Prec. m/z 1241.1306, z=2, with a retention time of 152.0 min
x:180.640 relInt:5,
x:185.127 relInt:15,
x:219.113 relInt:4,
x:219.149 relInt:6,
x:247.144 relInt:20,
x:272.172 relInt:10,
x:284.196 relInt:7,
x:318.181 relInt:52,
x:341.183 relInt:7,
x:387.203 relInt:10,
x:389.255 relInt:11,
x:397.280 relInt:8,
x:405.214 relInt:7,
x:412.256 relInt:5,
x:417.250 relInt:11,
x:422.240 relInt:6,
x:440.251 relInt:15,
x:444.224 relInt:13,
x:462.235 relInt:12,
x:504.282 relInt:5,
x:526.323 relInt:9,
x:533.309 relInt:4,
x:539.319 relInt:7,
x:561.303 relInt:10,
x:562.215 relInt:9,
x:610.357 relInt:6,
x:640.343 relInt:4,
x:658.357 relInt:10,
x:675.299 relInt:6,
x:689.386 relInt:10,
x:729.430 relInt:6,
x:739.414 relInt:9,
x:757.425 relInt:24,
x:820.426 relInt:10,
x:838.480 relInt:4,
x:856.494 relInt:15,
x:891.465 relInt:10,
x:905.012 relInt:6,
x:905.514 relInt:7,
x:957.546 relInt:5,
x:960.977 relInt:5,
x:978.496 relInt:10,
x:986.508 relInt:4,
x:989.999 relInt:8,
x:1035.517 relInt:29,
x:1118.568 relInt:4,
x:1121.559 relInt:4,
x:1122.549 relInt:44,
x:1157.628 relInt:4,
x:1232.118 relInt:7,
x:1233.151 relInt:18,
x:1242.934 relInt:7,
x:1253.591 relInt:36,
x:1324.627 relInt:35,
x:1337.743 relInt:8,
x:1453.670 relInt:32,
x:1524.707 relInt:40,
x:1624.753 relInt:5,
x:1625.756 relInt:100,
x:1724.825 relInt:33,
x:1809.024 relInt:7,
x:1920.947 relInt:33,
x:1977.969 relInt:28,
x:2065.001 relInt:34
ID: VFAVSGPVVTAEAMSGSAMYELVR(+10)
Confidence in the match: firm
PTMs: a heavy SILAC label on R24
Theoretical neutral mass: 2480.2319 Da
Error: +5.9 ppm
Matched intensity: 81%
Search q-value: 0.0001
Protein match: V-type proton ATPase catalytic subunit A isoform 2 (Vha68-2, Q27331)
Residues: 19-42
Order not shown by the fragments: V1-F2
Marked peaks: 185.127 y1, 284.196 y2, 397.280 y3, 526.323 y4, 689.386 y5, 820.426 y6, 891.465 y7, 978.496 y8, 1035.517 y9, 1122.549 y10, 1253.591 y11, 1324.627 y12, 1453.670 y13, 1524.707 y14, 1625.756 y15, 1724.825 y16, 1920.947 y18, 960.977 y18(2+), 1977.969 y19, 2065.001 y20, 247.144 b2, 318.181 b3, 417.250 b4, 504.282 b5, 561.303 b6, 658.357 b7, 757.425 b8, 856.494 b9, 957.546 b10, 1157.628 b12, 640.343 b7-H2O, 739.414 b8-H2O, 838.480 b9-H2O, 219.149 a2, 389.255 a4, 533.309 a6, 729.430 a8, 1232.118 precursor-H2O(2+), 219.113 internal FA, 341.183 internal VSGP, 405.214 internal FAVS

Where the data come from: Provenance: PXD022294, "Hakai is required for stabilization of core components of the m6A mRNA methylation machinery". The sample comes from Drosophila melanogaster. Recorded for this sample: strain: S2R+; material: cells; silac mix: Hakai knockdown (heavy) vs lacZ control knockdown (light), forward. The proteins were cleaved with trypsin. Instrument used: Q Exactive Plus. Fragmentation used: HCD.